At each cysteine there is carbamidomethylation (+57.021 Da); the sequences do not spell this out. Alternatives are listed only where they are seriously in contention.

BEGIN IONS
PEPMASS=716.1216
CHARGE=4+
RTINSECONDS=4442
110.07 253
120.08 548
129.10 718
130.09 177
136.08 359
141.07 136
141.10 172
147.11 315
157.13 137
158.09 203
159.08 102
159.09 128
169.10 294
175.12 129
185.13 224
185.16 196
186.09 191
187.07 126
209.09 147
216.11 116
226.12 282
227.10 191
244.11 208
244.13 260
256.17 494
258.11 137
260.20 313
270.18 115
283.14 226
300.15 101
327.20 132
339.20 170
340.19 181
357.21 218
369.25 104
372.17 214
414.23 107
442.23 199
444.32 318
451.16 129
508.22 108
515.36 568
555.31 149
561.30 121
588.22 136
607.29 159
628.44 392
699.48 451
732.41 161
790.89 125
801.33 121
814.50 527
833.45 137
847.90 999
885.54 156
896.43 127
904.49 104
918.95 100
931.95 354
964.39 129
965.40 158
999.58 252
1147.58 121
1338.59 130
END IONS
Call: DKLGFGIYNVHMGFDPANADALAALLK
Match confidence: very high
Competing matches: none
Modified residues: none
Theoretical neutral mass: 2860.4582 Da
Precursor error: -0.3 ppm
Explained intensity: 76%
Taxon: Escherichia coli
Stretches of unproven order: D1-K2, G6-D15, A24-L25
Fragment ions: 847.90 b15 2+, 129.10 y1-H2O, 515.36 y5, 120.08 immonium F, 814.50 y8, 256.17 int(ALA), 699.48 y7, 628.44 y6, 136.08 immonium Y, 931.95 b17 2+, 444.32 y4, 147.11 y1, 260.20 y2, 169.10 int(PA), 226.12 b2-H2O, 244.13 b2, 110.07 immonium H, 999.58 y10, 283.14 int(PAN), 185.13 int(AL), 357.21 b3, 158.09 int(AN-CO), 186.09 int(AN), 227.10 b2-NH3, 340.19 b3-NH3, 130.09 y1-NH3, 141.10 int(PA-CO), 339.20 b3-H2O, 885.54 y9, 157.13 int(AL-CO), 258.11 int(ADA), 327.20 int(ALAA), 451.16 int(MGFD), 896.43 b16 2+, 187.07 int(AD), 561.30 b5, 414.23 b4, 369.25 int(LAAL), 159.08 int(AD-CO), 300.15 int(DAL)
Probably co-isolated: GWQVPAFTLGGEATDIVVMR (3+, m/z 716.37): 175.12 y1, 244.11 b2, 372.17 b3, 732.41 y6, 833.45 y7, 904.49 y8, 1147.58 y11

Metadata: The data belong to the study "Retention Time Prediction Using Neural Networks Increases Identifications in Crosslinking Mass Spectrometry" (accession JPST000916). The origin of the sample is Escherichia coli. Conditions of this sample: strain: K-12 BW25113; material: cell lysate (soluble high molecular weight proteome); treatment: crosslinked with disuccinimidyl suberate; extract: SEC fractions pooled, SCX and hSAX fractionation; fraction: SCX 18, hSAX 10. The protease here was trypsin. MS used: Q Exactive.